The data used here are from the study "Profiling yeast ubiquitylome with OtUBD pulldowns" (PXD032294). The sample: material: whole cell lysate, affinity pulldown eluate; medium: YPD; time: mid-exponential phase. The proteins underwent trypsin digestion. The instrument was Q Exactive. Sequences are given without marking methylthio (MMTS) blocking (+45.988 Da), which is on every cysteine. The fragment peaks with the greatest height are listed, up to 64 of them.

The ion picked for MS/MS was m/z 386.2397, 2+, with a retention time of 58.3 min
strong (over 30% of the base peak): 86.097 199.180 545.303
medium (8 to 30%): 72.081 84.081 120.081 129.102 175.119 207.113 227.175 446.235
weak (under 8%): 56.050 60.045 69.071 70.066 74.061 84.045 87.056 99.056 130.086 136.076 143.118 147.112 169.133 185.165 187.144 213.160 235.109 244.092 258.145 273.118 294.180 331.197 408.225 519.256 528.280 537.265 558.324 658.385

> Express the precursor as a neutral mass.
A neutral mass of 770.465 Da follows from (m/z − 1.00728) × 2.

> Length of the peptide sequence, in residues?
A total of 7 residues.

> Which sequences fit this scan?
IIVGVDR, probability 98%

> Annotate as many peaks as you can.
72.081 [immonium V]; 86.097 [immonium L/I]; 175.119 [y1]; 185.165 [int IV-CO]; 199.180 [a2]; 213.160 [int IV]; 227.175 [b2]; 273.118 [y2-NH3]; 446.235 [y4]; 528.280 [y5-NH3]; 545.303 [y5]; 658.385 [y6]

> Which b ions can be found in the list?
b2.